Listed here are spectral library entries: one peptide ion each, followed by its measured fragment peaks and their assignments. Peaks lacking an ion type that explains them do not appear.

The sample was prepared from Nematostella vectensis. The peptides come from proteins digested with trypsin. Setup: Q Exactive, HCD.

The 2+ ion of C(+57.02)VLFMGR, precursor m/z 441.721
86.097=100 <Imm-L/I>;
232.111=37 <a2+>;
623.333=18 <y5+>;
260.106=10 <b2+>;
72.081=10 <Imm-V>;
510.246=8 <y4+>;
133.043=6 <a1+>;
120.081=6 <Imm-F>;
175.119=5 <y1+>;
363.180=3 <y3+>;
104.053=2 <Imm-M>;
232.138=2 <y2+>;
373.188=2 <b3+>;
346.154=1 <y3-NH3+>
Est. probability: 99%

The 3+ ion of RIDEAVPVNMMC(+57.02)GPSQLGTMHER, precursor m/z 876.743
684.368=100 <b6+>;
730.332=42 <y6+>;
311.171=41 <int. PVN>;
1125.559=36 <b10+>;
1212.573=34 <y11+>;
994.534=33 <b9+>;
1372.618=30 <y12+>;
1155.553=24 <y10+>;
843.411=23 <y7+>;
563.291=17 <b10++>;
1256.616=15 <b11+>;
606.796=13 <y11++>;
880.494=13 <b8+>;
585.305=13 <b5+>;
953.471=12 <y8-H2O+>;
441.223=12 <y3+>;
656.377=12 <a6+>;
686.813=12 <y12++>;
578.788=11 <y10++ isotope>;
497.774=11 <b9++>;
972.942=11 <y17++>;
578.284=10 <y10++>;
655.307=10 <y5-H2O+>;
1503.666=10 <y13+>;
572.265=10 <y4+>;
1473.669=10 <b13+>;
1058.509=9 <y9+>;
1416.666=8 <b12+>
Est. probability: 99%

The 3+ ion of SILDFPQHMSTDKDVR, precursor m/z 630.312
173.129=100 <a2+>;
274.187=70 <y2+>;
657.316=35 <y11++>;
844.905=33 <y14++>;
201.123=30 <b2+>;
730.850=29 <y12++>;
788.362=15 <y13++>;
951.459=11 <y8+>;
820.414=11 <y7+>;
175.119=10 <y1+>;
1088.515=9 <y9+>;
517.310=8 <y4+>;
226.119=7 <int. PQ>;
544.760=7 <y9++>;
229.118=5 <int. LD>;
600.280=4 <y10-NH3++>;
363.180=3 <int. PQH>;
836.400=3 <y14-NH3++>;
1313.629=3 <y11+>;
314.207=3 <b3+>;
257.161=3 <y2-NH3+>;
721.846=2 <y12-H2O++>;
1216.581=2 <y10+>
Est. probability: 99%